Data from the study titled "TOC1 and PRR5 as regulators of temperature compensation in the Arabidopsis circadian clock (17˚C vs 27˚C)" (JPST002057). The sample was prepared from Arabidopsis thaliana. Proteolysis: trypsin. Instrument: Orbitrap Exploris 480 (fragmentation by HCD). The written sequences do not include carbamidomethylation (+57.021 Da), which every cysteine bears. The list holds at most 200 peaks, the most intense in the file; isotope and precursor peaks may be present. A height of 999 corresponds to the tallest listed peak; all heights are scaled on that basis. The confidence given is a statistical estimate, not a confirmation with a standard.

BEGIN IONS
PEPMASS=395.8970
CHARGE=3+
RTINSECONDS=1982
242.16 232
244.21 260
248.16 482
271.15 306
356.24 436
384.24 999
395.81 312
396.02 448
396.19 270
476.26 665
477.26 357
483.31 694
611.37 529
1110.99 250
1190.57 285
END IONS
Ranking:
#1 RNIVQVPMTK - secure
Mods: none
Theoretical neutral mass: 1184.6700 Da
Mass error: -0.7 ppm
Share of listed intensity explained: 72%
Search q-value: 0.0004
What each peak is: 242.16 [b4^2], 248.16 [y2], 271.15 [b2], 356.24 [a3], 384.24 [b3], 476.26 [y4], 477.26 [y4 M+1], 483.31 [b4], 611.37 [b5]